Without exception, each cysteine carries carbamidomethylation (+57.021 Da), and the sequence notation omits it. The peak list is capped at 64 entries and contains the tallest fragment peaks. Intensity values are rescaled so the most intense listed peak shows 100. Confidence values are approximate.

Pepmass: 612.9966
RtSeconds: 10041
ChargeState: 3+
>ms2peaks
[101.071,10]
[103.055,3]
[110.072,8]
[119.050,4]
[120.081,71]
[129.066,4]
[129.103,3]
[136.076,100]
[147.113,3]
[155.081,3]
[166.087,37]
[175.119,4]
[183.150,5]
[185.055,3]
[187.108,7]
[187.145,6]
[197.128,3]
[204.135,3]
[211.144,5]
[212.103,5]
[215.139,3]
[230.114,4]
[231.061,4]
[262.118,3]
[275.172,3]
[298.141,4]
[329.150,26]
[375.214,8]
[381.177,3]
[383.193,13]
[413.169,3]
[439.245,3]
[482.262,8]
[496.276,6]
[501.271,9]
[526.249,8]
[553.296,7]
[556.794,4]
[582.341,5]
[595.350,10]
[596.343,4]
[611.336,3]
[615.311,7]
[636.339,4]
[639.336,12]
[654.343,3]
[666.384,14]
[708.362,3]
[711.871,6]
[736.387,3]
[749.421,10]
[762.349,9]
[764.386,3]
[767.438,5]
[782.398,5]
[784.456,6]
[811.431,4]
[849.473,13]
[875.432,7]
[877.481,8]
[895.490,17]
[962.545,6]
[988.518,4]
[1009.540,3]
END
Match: IPAEDIPLLLM[Oxidation]NPEAGK, 99%
Precursor error: -1.3 ppm
Cleavages seen: 12 of 16
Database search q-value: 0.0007
Fragment ions: 129.103 = y_1-H2O | 147.113 = y_1 | 183.150 = a_2 | 187.108 = y_2-NH3 | 204.135 = y_2 | 211.144 = b_2 | 275.172 = y_3 | 501.271 = y_5 | 526.249 = b_5 | 615.311 = y_6 | 639.336 = b_6 | 736.387 = b_7 | 762.349 = y_7 | 811.431 = y_8-CH4SO | 849.473 = b_8 | 875.432 = y_8 | 988.518 = y_9

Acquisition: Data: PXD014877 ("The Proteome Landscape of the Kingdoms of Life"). The sample: organism: Gallus gallus; fraction: high-pH fraction 7. Proteins were digested with trypsin. Setup: Q Exactive, HCD.